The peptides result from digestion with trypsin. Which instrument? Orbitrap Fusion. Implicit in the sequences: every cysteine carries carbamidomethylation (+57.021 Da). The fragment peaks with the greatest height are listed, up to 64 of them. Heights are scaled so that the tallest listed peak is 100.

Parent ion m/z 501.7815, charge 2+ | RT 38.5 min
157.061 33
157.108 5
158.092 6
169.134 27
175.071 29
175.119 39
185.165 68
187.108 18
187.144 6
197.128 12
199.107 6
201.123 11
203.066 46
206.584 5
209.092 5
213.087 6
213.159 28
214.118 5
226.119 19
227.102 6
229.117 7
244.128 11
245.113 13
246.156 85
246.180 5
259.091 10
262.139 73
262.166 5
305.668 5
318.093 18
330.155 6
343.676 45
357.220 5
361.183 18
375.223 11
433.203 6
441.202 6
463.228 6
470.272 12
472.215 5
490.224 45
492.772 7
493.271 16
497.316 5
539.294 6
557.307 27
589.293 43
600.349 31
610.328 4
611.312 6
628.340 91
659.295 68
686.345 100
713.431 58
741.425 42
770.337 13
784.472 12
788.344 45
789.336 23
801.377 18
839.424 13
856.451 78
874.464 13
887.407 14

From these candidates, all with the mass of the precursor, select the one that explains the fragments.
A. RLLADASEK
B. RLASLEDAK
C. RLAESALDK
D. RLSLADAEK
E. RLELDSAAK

C; RLAESALDK. Matched b and y ions: 1 for A, 1 for B, 7 for C, 2 for D and 1 for E.

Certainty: almost certain, 99%
Peaks accounted for:
y2-H2O+	244.128
y2-NH3+	245.113
y2+	262.139
b6-H2O++	305.668
y3+	375.223
b4+	470.272
precursor-H2O++	492.772
precursor-NH3++	493.271
b5-H2O+	539.294
b5+	557.307
a6+	600.349
b6-H2O+	610.328
b6-NH3+	611.312
b6+	628.340
a7+	713.431
b7+	741.425
b8-NH3+	839.424
b8+	856.451